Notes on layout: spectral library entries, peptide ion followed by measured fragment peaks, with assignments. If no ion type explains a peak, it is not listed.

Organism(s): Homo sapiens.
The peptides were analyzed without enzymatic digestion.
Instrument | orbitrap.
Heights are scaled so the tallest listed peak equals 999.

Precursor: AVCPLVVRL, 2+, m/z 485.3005
70.07  158 imm P;
72.08  181 imm V;
86.10  524 imm L/I;
132.10  133 y1;
143.12  525 a2;
171.11  330 b2;
183.15  56 int(PL-28);
211.14  45 int(PL);
274.12  124 b3;
314.15  33 int(CPL);
387.27  63 y3;
599.42  227 y5;
696.48  999 y6;
799.48  437 y7
Chance of being right: 99%

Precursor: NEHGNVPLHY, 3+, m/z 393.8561
84.05  69 imm E-18;
86.10  575 imm L/I;
87.06  105 a1;
102.06  45 imm E;
110.07  999 imm H;
136.08  234 imm Y;
182.08  51 y1;
251.15  123 int(LH);
301.13  102 y2-18;
309.13  70 int(HGN);
319.14  577 y2;
348.20  209 int(PLH);
381.15  30 b3;
432.22  149 y3;
438.17  71 b4;
511.27  43 y4-18;
524.22  65 a5;
529.28  733 y4;
535.19  125 b5-17;
552.22  335 b5;
623.29  180 a6;
651.28  38 b6
Chance of being right: 99%

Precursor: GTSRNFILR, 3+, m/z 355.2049
74.06  78 imm T;
86.10  346 imm L/I;
120.08  200 imm F;
141.07  18 b2-18;
159.08  78 b2;
175.12  164 y1;
193.10  72 b4-17^2+;
271.18  38 y2-17;
288.20  369 y2;
349.20  18 precursor-18^3+;
401.29  173 y3;
402.21  20 b4;
409.75  22 y6^2+;
505.25  27 int(SRNF);
516.25  24 b5;
635.33  23 a6;
662.40  56 y5;
663.32  32 b6;
905.53  999 y7
Chance of being right: 99%